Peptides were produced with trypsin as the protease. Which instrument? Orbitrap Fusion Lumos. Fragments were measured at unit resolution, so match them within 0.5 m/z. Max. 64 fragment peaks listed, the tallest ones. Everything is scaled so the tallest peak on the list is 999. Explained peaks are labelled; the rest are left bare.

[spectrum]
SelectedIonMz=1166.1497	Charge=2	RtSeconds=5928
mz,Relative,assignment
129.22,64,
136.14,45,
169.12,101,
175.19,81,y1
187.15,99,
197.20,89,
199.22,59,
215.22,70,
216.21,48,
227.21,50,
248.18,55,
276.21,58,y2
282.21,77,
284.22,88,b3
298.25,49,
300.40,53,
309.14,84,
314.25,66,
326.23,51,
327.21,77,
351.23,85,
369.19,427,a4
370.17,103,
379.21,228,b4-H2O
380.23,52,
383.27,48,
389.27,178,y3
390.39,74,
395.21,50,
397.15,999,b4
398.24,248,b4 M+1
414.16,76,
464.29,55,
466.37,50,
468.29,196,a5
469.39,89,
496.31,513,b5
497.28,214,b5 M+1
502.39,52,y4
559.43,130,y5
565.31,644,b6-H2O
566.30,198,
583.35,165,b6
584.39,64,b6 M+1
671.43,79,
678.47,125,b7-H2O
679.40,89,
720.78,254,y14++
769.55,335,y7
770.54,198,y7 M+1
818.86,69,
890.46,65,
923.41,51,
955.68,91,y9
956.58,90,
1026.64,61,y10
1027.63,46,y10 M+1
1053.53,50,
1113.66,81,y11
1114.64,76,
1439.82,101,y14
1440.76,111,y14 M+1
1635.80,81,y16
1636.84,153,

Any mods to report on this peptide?
Yes. Modification entry: cyclisation to pyroglutamate on the N-terminus.

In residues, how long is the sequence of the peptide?
23 residues long.

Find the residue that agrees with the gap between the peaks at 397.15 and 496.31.
Spacing 99.16 -> valine (V), residue mass 99.07.

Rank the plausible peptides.
[-17.0265]-QATLVSLPVPTQSAGEPIGILTR [near certain, 99%]

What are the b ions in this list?
b3, b4, b5 and b6.